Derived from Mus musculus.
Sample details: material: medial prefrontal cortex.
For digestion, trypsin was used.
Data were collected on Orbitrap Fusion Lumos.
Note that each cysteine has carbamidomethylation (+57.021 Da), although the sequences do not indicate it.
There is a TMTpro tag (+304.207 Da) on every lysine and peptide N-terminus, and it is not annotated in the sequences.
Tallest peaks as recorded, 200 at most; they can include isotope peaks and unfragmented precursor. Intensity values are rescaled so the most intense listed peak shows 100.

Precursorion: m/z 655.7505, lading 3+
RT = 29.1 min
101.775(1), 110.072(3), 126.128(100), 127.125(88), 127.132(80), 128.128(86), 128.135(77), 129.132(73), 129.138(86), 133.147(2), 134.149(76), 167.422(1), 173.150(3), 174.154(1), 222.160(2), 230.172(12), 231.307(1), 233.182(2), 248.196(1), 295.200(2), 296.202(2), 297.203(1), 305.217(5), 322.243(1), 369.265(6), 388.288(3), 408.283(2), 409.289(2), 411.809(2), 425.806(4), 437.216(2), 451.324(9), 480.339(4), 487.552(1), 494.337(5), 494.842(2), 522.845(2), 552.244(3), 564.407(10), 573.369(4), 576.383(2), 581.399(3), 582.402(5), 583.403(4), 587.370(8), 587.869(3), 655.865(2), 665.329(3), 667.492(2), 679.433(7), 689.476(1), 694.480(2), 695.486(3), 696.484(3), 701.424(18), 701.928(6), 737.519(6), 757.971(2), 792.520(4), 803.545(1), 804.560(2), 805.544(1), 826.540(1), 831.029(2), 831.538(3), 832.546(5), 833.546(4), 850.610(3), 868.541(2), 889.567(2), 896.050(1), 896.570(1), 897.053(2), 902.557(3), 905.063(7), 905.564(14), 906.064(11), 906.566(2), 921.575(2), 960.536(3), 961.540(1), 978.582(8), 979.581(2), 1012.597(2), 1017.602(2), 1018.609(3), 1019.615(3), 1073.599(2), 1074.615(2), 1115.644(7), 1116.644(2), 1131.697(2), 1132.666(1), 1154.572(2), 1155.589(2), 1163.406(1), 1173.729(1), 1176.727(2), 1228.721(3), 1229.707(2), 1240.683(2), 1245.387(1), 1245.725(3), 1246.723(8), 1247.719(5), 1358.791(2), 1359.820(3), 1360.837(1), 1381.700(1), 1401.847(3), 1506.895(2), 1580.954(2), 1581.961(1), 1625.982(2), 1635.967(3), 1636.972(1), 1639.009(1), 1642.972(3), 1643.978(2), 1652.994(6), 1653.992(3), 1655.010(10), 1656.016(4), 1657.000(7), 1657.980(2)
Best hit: KIHGEIDIK
Estimated probability: 0.99
Modified residues: only the fixed ones
Calculated mass: 1964.2240 Da
Error: +2.9 ppm
Explained intensity: 76%
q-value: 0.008
Source protein: Synapsin-1 (Syn1, O88935)
Protein positions: 134-142
Protein's organism: Mus musculus
Observed mass: 1964.230 Da
Order not fixed by the main ion series: none
Annotation: H immonium = 110.072; reporter ion = 126.128; reporter ion = 127.125; reporter ion = 127.132; reporter ion = 128.128; reporter ion = 128.135; reporter ion = 129.132; reporter ion = 129.138; reporter ion = 133.147; reporter ion = 134.149; tag ion = 305.217; b1²⁺ = 369.265; b2²⁺ = 425.806; internal IHGE = 437.216; y1 = 451.324; b3²⁺ = 494.337; b3²⁺ iso1 = 494.842; b4²⁺ = 522.845; y2 = 564.407; b5²⁺ = 587.370; b5²⁺ iso1 = 587.869; y3 = 679.433; b7²⁺ = 701.424; b7²⁺ iso1 = 701.928; b1 = 737.519; b8²⁺ = 757.971; y4 = 792.520; b2 = 850.610; y5 = 921.575; y6 = 978.582; y6 iso1 = 979.581; y7 = 1115.644; y7 iso1 = 1116.644; b5 = 1173.729; y8 = 1228.721; b7 = 1401.847